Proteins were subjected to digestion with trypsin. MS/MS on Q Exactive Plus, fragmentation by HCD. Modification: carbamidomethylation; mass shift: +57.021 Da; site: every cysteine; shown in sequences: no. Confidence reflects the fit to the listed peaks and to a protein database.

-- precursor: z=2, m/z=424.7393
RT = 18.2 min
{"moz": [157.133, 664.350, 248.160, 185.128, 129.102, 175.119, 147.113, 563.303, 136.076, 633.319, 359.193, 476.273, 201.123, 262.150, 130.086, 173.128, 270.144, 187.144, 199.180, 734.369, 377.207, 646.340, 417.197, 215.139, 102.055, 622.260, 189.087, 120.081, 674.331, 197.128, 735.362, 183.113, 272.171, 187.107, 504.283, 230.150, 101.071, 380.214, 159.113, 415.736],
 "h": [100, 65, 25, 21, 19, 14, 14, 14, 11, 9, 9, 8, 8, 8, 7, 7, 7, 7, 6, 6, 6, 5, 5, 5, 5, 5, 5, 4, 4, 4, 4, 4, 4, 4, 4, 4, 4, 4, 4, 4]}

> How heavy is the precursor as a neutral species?
847.464 Da, from (m/z − 1.00728) × 2.

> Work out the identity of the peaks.
147.113 → y1 +K
248.160 → y2 +T
476.273 → y4 +VE
563.303 → y5 +S
664.350 → y6 +T
185.128 → b2 +AI
129.102 → y1-H2O
130.086 → y1-NH3
230.150 → y2-H2O
359.193 → y3-H2O
646.340 → y6-H2O
380.214 → y7-H2O++
157.133 → a2
415.736 → precursor-H2O++
159.113 → SV-CO internal
187.107 → SV internal
187.144 → IT-CO internal
189.087 → TS internal
197.128 → IT-H2O internal
215.139 → IT internal
417.197 → TSVE internal
102.055 → imm. E

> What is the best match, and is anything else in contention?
{"AITSVETK": 0.99}

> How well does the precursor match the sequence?
The m/z should be 424.7398 in theory, so the error is -1.2 ppm.